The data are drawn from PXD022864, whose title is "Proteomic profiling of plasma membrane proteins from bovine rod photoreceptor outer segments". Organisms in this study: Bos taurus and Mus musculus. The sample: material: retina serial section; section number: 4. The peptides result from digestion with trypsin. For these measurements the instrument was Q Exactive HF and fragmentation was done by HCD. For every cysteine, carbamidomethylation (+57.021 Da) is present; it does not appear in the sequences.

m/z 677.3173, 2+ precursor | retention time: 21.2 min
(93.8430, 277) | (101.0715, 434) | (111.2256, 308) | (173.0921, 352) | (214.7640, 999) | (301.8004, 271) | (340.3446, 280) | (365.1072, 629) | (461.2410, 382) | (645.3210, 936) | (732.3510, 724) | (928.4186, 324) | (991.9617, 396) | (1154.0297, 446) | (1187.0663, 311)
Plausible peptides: {"ATQGTYSPSGQEK": "90%"}
Formula: C56H88N16O23 | Calculated monoisotopic mass: 1352.6208 Da | Backbone bonds with an ion: 4 of 12 | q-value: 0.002 | Species: Mus musculus | Precursor neutral mass: 1352.620 Da | Residues the ladder does not order: A1-T2, Q3-Y6, P8-S9, G10-K13
Peak annotations:
101.07: Imm-Q
173.09: b2
461.24: y4
645.32: y6
732.35: y7